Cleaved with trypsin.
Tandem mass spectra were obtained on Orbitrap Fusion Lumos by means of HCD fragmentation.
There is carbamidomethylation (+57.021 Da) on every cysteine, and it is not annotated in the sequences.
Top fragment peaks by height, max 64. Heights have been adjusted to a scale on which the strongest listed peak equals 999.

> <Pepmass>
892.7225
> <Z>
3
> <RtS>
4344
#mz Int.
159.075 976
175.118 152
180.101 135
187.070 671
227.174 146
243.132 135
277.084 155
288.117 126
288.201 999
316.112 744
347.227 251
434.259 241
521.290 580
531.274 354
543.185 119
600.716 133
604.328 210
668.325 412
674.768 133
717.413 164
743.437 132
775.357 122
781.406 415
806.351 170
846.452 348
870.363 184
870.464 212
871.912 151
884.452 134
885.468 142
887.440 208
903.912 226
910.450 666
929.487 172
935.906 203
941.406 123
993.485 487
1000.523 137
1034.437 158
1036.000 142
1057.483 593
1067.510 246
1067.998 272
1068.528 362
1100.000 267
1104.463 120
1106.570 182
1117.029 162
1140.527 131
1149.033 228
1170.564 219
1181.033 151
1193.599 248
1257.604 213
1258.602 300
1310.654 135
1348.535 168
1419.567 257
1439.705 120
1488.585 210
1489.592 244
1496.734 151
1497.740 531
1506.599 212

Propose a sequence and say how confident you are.
* DAEYDLVHEMESSLM(ox)ELM(ox)SSSLK [near certain]

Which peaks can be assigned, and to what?
159.075 a(2)
187.070 b(2)
243.132 internal EL
277.084 internal M(ox)E
288.117 a(3)
316.112 b(3)
347.227 y(3)
434.259 y(4)
521.290 y(5)
604.328 y(6)-CH4SO
668.325 y(6)
717.413 y(7)-CH4SO
781.406 y(7)
806.351 b(7)
846.452 y(8)-CH4SO
903.912 y(16)-CH4SO++
910.450 y(8)
935.906 y(16)++
993.485 y(9)-CH4SO
1057.483 y(9)
1106.570 y(10)-CH4SO
1149.033 y(20)-CH4SO++
1170.564 y(10)
1181.033 y(20)++
1193.599 y(11)-CH4SO
1257.604 y(11)
1258.602 y(11) isotope
1419.567 b(12)
1488.585 b(13)-H2O
1489.592 b(13)-H2O isotope
1506.599 b(13)

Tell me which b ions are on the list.
b2, b3, b7, b12 and b13.

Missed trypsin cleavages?
Zero.